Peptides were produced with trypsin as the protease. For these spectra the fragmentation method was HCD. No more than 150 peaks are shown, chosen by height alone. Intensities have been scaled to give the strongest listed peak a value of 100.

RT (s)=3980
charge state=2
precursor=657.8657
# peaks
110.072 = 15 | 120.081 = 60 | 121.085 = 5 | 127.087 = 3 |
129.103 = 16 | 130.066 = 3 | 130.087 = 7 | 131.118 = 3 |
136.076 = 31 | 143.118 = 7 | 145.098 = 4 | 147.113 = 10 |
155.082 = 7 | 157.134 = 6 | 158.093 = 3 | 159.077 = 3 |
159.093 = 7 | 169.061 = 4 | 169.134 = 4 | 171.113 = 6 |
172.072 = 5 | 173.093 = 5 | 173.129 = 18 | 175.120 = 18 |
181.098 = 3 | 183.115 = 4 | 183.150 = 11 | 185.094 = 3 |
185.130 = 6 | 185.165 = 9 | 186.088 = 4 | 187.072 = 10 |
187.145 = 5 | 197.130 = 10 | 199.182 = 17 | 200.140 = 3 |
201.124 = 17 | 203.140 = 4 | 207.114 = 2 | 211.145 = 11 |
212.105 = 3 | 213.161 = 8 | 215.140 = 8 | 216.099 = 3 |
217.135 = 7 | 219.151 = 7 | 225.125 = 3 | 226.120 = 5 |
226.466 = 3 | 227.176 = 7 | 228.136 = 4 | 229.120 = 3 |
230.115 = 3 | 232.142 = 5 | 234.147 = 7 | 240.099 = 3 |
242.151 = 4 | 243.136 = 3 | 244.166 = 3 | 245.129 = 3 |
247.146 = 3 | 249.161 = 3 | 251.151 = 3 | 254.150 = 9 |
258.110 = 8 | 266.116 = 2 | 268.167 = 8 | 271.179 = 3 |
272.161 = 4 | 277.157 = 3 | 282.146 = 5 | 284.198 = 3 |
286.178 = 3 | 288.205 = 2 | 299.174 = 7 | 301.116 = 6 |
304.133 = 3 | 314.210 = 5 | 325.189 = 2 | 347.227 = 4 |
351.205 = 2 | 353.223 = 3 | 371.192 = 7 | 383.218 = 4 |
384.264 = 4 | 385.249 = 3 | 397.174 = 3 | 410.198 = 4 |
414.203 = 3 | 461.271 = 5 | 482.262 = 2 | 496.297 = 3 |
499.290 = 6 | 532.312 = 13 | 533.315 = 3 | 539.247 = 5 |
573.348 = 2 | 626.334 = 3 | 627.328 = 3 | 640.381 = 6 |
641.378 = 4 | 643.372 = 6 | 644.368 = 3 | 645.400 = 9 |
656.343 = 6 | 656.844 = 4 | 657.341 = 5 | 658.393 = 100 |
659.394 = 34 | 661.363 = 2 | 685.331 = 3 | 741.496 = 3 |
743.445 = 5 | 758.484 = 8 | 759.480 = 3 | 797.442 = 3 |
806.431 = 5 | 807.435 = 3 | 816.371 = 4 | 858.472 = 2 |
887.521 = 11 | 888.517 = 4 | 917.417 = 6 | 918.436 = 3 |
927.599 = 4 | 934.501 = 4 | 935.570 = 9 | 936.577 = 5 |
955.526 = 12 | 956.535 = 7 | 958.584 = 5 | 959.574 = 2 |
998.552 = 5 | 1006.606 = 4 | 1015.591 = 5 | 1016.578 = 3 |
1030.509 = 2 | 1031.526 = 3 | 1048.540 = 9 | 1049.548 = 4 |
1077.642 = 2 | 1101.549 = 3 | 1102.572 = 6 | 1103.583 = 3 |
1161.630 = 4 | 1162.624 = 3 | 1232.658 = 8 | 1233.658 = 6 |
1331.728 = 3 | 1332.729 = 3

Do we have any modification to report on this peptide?
None.

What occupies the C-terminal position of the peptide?
Lysine, written K.

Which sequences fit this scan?
EGIQELIANLSK (confidence 0.99)

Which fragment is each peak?
| m/z | ion |
|---|---|
| 129.103 | y1-H2O+ |
| 130.087 | y1-NH3+ |
| 147.113 | y1+ |
| 159.077 | a2+ |
| 169.061 | b2-H2O+ |
| 187.072 | b2+ |
| 234.147 | y2+ |
| 272.161 | a3+ |
| 282.146 | b3-H2O+ |
| 347.227 | y3+ |
| 410.198 | b4-H2O+ |
| 461.271 | y4+ |
| 499.290 | y9-H2O++ |
| 532.312 | y5+ |
| 533.315 | y5+ M+1 |
| 539.247 | b5-H2O+ |
| 645.400 | y6+ |
| 758.484 | y7+ |
| 887.521 | y8+ |
| 888.517 | y8+ M+1 |
| 998.552 | y9-NH3+ |
| 1015.591 | y9+ |

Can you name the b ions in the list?
b2.

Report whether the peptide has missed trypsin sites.
No missed cleavages.

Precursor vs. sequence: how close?
The calculated m/z comes out at 657.8668, for an error of -1.7 ppm.